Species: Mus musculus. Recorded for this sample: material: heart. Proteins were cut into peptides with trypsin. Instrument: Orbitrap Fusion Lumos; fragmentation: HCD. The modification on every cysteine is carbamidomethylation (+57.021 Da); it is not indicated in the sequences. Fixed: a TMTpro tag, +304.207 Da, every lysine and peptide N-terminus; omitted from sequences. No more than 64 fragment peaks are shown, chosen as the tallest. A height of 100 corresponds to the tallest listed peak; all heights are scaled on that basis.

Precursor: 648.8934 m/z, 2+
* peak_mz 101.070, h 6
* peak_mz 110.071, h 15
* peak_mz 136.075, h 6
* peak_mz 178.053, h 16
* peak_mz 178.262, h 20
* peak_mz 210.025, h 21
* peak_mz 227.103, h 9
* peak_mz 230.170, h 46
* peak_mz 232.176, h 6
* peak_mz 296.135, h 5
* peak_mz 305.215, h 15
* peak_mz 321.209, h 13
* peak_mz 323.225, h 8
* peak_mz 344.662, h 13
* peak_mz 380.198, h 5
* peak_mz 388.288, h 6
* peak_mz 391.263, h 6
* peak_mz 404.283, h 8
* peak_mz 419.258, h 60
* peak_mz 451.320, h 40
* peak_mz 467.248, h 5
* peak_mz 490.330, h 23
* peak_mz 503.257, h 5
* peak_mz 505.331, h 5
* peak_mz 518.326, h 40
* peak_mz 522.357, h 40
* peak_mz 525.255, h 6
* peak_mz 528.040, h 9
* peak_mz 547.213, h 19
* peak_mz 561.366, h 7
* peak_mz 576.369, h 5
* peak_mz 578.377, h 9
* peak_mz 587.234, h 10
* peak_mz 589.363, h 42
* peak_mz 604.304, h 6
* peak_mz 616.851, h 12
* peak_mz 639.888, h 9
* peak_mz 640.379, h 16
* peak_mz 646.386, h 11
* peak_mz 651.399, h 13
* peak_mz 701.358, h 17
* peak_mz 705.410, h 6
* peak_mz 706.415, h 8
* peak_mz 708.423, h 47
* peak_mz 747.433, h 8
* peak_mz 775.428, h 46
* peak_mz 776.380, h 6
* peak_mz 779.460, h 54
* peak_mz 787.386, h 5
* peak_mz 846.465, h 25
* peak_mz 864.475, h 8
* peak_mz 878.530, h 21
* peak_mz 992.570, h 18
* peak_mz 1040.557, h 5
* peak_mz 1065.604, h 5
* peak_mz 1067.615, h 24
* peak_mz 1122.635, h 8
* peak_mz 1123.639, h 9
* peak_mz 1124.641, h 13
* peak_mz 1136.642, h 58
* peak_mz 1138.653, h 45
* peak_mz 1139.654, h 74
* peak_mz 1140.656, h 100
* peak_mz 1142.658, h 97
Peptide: NVAGEAK
How sure: confident, 99%
Elemental formula: C44[13C]14H99N11[15N]4O17; Monoisotopic mass: 1295.7694 Da; Matched intensity: 40%; Protein: Peroxidasin homolog (Pxdn, Q3UQ28); Protein positions: 318-324; Species: Mus musculus; Neutral mass: 1295.772 Da; Stretches of unproven order: none
Labelled peaks:
m/z 305.22: tag ion
m/z 391.26: a1
m/z 419.26: b1
m/z 451.32: y1
m/z 490.33: a2
m/z 505.33: y2-NH3
m/z 518.33: b2
m/z 522.36: y2
m/z 561.37: a3
m/z 589.36: b3
m/z 639.89: prec-H2O^2
m/z 640.38: prec-NH3^2
m/z 646.39: b4
m/z 651.40: y3
m/z 708.42: y4
m/z 747.43: a5
m/z 775.43: b5
m/z 779.46: y5
m/z 846.47: b6
m/z 878.53: y6